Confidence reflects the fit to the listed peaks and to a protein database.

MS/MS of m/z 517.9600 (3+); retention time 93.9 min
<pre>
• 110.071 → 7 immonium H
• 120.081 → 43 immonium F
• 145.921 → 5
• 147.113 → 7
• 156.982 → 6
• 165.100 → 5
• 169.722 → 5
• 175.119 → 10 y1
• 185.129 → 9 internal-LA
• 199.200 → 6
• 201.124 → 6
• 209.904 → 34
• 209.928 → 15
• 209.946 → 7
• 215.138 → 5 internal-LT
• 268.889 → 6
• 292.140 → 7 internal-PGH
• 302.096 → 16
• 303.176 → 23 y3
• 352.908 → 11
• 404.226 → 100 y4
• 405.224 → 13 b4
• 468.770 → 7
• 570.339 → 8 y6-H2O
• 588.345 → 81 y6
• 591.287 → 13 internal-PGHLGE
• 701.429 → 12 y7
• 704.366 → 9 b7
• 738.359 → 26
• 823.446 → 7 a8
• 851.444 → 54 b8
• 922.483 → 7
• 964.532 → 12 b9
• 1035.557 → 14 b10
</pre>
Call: LPGHLGEFLALTGAR (0.99)
Modified residues: none | Chemical formula: C71H114N20O19 | Calculated monoisotopic mass: 1550.8569 Da | Mass error: +0.8 ppm | Matched intensity: 72% | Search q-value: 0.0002

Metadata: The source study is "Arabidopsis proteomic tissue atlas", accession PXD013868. Derived from Arabidopsis thaliana. Experimental condition: strain: Columbia-0; genotype: wild type. Digested with trypsin. Mass spectrometer: Q Exactive HF. Fragmentation method: HCD.